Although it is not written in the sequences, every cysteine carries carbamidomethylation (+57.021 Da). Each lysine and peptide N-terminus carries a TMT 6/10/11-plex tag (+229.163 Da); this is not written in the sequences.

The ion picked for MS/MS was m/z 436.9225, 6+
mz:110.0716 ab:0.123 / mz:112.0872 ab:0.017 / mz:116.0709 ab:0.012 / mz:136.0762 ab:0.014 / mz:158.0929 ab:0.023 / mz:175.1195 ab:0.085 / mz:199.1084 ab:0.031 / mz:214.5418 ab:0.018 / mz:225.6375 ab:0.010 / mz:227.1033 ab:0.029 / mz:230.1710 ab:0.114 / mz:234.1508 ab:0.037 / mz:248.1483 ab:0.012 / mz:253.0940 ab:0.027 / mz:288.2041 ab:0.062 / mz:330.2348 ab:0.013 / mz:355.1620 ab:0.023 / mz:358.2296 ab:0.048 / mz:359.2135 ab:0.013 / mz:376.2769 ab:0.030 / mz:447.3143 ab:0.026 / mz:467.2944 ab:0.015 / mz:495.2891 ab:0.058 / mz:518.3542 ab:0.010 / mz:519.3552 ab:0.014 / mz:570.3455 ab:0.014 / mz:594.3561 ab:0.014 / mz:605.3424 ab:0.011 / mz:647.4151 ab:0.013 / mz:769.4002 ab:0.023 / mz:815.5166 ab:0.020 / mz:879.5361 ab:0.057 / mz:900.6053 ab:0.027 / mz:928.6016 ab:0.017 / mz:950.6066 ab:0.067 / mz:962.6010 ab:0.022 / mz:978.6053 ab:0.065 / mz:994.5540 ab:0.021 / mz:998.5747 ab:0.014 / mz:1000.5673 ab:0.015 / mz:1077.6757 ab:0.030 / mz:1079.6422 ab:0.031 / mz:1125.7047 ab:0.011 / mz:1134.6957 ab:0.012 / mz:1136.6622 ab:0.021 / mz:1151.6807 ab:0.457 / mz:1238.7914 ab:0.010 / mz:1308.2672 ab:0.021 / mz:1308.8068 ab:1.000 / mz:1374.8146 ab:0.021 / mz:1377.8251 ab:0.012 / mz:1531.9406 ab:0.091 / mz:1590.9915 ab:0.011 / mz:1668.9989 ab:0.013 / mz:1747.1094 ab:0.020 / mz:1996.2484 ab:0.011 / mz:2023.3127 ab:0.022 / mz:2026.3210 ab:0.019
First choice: QHVPEQHPKDKPSFVR (99%)
Explained intensity: 21%
Bonds covered: 8 of 15
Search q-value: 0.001
Protein match: Protein unc-45 homolog A (UNC45A, Q9H3U1)
Protein positions: 618-633
Precursor neutral mass: 2615.491 Da
Residues whose order the peaks leave open: P4-Q6, P8-D10, P12-V15
Fragment assignments: 175.1195: y1, 605.3424: y5, 962.6010: y6, 1531.9406: y9, 1668.9989: y10, 358.2296: b1, 495.2891: b2, 248.1483: b2^2+, 594.3561: b3, 158.0929: y1-NH3, 330.2348: a1, 467.2944: a2, 110.0716: imm. H, 112.0872: imm. R-NH3, 230.1710: intact tag

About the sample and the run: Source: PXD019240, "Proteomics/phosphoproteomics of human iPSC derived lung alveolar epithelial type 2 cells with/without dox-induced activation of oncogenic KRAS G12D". The sample was prepared from Homo sapiens. Sample conditions: strain: iPSC line with NKX2-1 GFP and SFTPC tdTomato reporters; material: iPSC-derived alveolar epithelial type 2 cells; genotype: doxycycline-inducible KRAS G12D in AAVS1; extract: whole proteome; tmt mix: doxycycline vs vehicle. Digestion of the proteins employed trypsin. Source instrument: Q Exactive HF-X. Processing: isotope clusters collapsed and converted to charge 1; other peaks left as measured.